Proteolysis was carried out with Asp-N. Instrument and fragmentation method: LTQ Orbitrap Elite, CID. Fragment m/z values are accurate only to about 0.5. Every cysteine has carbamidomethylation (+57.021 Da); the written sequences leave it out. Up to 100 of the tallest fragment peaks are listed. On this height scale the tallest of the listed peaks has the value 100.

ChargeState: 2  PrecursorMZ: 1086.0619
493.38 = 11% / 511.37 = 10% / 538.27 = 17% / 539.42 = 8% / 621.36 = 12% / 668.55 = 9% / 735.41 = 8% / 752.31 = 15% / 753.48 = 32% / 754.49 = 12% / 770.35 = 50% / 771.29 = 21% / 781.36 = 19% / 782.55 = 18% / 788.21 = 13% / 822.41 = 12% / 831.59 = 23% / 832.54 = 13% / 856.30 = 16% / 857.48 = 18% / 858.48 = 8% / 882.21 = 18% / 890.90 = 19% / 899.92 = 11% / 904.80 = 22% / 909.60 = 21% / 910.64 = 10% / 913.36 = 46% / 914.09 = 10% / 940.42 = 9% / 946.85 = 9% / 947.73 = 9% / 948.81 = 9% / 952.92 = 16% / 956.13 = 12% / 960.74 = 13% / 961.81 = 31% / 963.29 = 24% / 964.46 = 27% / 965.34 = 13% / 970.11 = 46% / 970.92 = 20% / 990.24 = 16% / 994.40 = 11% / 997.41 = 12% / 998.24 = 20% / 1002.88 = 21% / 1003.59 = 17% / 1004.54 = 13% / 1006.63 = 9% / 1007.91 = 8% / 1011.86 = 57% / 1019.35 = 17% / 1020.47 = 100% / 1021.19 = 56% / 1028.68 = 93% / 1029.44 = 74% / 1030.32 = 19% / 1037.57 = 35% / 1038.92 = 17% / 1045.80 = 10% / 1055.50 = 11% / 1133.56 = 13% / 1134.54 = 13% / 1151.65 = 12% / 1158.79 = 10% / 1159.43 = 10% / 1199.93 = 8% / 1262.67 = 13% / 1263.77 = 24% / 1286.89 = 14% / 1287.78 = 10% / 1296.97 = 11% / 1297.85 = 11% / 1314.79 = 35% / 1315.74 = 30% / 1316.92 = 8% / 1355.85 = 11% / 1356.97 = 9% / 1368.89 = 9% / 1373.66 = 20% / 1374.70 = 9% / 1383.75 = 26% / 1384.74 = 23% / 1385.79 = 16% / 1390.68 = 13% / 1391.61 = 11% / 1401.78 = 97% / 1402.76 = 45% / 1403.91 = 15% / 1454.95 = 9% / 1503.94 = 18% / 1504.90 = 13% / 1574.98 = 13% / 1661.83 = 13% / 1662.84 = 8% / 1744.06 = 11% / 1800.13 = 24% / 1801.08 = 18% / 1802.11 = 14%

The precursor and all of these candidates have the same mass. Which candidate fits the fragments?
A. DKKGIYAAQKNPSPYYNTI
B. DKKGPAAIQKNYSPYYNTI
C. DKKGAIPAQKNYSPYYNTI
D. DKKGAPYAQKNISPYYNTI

Answer: B
The b and y ions that match come to 12 for A, 24 for B, 19 for C and 14 for D.

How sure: 99%
Fragment annotation: 753.48 is a8, 770.35 is y6, 771.29 is y6 iso1, 781.36 is b8, 857.48 is y7, 858.48 is y7 iso1, 909.60 is b9, 910.64 is b9 iso1, 970.11 is b17²⁺, 1020.47 is y8, 1028.68 is y18²⁺, 1037.57 is b10, 1134.54 is y9, 1151.65 is b11, 1262.67 is y10, 1314.79 is b12, 1315.74 is b12 iso1, 1373.66 is y11-NH3, 1374.70 is y11-NH3 iso1, 1383.75 is b13-H2O, 1390.68 is y11, 1391.61 is y11 iso1, 1401.78 is b13, 1402.76 is b13 iso1, 1661.83 is b15, 1662.84 is b15 iso1